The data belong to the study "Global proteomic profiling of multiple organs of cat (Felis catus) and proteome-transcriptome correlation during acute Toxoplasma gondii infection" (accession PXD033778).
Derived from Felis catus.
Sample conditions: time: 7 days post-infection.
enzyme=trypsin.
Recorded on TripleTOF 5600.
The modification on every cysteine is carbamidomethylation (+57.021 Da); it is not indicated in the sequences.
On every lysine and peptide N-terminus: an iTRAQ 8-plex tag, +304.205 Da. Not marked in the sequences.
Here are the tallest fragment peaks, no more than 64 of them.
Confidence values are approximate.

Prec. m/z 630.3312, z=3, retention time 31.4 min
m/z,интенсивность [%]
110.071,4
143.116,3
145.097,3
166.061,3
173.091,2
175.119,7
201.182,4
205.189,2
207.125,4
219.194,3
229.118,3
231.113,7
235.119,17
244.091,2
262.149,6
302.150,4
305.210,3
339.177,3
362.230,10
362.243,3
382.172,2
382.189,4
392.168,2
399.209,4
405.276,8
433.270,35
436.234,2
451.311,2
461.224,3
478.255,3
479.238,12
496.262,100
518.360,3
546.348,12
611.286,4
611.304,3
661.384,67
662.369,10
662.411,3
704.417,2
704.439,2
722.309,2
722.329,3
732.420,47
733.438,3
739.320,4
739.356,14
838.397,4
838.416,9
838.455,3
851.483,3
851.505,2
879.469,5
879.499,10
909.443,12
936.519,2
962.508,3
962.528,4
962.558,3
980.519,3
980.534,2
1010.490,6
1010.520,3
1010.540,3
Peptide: GALDAFTAVQDPHSR (prob. 0.99)
Formula: C75[13C]7H129N24[15N]O26
Intensity explained: 80%
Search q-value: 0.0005
Source protein: Neutrophil cytosolic factor 2 (NCF2, A0ABI7WDA0)
Organism: Felis catus
Order not shown by the fragments: none
Annotation: Imm-H at 110.071, TA-CO internal at 145.097, TA internal at 173.091, y1 at 175.119, PH-CO internal at 207.125, LD internal at 229.118, PH internal at 235.119, QD internal at 244.091, y2 at 262.149, cleaved tag at 305.210, b1 at 362.230, y3-NH3 at 382.189, y3 at 399.209, a2 at 405.276, b2 at 433.270, y4-H2O at 478.255, y4-NH3 at 479.238, y4 at 496.262, a3 at 518.360, b3 at 546.348, y5 at 611.286, b4 at 661.384, y6-NH3 at 722.329, b5 at 732.420, y6 at 739.356, y7 at 838.416, b6 at 879.499, y8 at 909.443, b7-H2O at 962.528, b7 at 980.534, y9 at 1010.490